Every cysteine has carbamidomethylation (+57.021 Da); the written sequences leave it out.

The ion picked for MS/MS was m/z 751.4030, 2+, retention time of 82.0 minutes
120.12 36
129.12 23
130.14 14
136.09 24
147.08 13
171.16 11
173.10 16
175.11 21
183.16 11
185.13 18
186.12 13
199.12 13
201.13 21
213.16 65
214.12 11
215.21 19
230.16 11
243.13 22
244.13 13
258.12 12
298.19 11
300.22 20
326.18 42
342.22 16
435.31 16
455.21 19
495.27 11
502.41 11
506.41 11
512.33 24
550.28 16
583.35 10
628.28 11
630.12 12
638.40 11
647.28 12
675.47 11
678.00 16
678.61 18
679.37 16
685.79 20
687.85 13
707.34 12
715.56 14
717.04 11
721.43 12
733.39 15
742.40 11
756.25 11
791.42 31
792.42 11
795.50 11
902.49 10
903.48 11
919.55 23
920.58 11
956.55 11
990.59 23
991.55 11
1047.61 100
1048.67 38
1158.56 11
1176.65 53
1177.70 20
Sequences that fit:
#1 [Acetyl]-AVLEGAQIQDLFR [confident]
Modified residues: acetylation on the N-terminus
Precursor mass error: -1.5 ppm
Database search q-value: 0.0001
Organism: Exaiptasia diaphana
Observed mass: 1500.791 Da
Fragment ions:
120.12 36 Imm-F
129.12 23 ?
130.14 14 ?
136.09 24 ?
147.08 13 ?
171.16 11 ?
173.10 16 ?
175.11 21 y1
183.16 11 ?
185.13 18 a2
186.12 13 ?
199.12 13 ?
201.13 21 ?
213.16 65 b2
214.12 11 ?
215.21 19 ?
230.16 11 ?
243.13 22 ?
244.13 13 ?
258.12 12 ?
298.19 11 a3
300.22 20 ?
326.18 42 b3
342.22 16 ?
435.31 16 y3
455.21 19 b4
495.27 11 ?
502.41 11 ?
506.41 11 ?
512.33 24 b5
550.28 16 y4
583.35 10 b6
628.28 11 ?
630.12 12 ?
638.40 11 ?
647.28 12 ?
675.47 11 ?
678.00 16 ?
678.61 18 ?
679.37 16 ?
685.79 20 ?
687.85 13 ?
707.34 12 ?
715.56 14 ?
717.04 11 ?
721.43 12 ?
733.39 15 ?
742.40 11 precursor-H2O++
756.25 11 ?
791.42 31 y6
792.42 11 y6 iso1
795.50 11 ?
902.49 10 y7-NH3
903.48 11 ?
919.55 23 y7
920.58 11 y7 iso1
956.55 11 ?
990.59 23 y8
991.55 11 y8 iso1
1047.61 100 y9
1048.67 38 y9 iso1
1158.56 11 ?
1176.65 53 y10
1177.70 20 y10 iso1

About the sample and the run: Origin (species): Exaiptasia diaphana. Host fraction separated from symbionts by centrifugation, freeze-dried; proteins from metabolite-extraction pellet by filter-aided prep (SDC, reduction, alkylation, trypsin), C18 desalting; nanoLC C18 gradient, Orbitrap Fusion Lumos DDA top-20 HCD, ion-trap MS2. Digestion enzyme: trypsin. The mass spectrometer used was Orbitrap Fusion Lumos, with HCD as the fragmentation method. Fragment tolerance: 0.5 m/z.